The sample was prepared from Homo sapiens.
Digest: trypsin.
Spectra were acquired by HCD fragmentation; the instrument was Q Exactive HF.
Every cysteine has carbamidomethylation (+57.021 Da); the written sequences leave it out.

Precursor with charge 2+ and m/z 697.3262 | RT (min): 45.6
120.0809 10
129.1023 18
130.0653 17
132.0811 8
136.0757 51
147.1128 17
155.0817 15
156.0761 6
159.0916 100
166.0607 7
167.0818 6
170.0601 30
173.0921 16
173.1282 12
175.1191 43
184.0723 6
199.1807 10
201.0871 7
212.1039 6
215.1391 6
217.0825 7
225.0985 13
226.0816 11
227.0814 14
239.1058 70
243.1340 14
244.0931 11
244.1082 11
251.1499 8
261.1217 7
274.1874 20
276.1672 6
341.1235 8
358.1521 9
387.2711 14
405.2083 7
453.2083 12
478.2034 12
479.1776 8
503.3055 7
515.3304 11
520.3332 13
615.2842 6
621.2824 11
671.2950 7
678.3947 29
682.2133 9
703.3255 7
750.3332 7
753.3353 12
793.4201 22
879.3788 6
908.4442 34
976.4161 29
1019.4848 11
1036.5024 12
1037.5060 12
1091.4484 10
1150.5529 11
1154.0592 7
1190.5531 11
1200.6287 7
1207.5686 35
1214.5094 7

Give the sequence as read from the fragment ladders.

A precursor at m/z 697.3262 with charge 2+ means a neutral mass of 1392.638 Da.

The y series goes from the C-terminus, and its starting value is water plus a proton (19.018):
y1 175.1191: +156.1013 = R
y2 274.1874: +99.0683 = V
y3 387.2711: +113.0837 = L/I
y4 515.3304: +128.0593 = Q
y5 678.3947: +163.0643 = Y
y6 793.4201: +115.0254 = D
y7 908.4442: +115.0241 = D
y8 1036.5024: +128.0582 = Q
y9 1150.5529: +114.0505 = N
y10 1207.5686: +57.0157 = G
What remains between the final y ion and the whole peptide (MH+)? 186.08 = W

Series: b; read from: N-terminus; start: a proton (1.007):
b2 244.1082: +243.1009 = possibly D + Q, or E + N, or G + W
b3 358.1521: +114.0439 = N

It matches WGNQDDYQLVR, which is 1392.642 Da by calculation. The masses do not tell L from I, so that choice is not read from the ladders.

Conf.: 0.99
What each peak is:
mz,ion
175.1191,y1
274.1874,y2
387.2711,y3
515.3304,y4
678.3947,y5
793.4201,y6
908.4442,y7
1036.5024,y8
1150.5529,y9
1207.5686,y10
244.1082,b2
358.1521,b3
1019.4848,y8-NH3
1190.5531,y10-NH3
341.1235,b3-NH3
244.0931,internal QD
136.0757,Y immonium
159.0916,W immonium
1037.5060,y8+i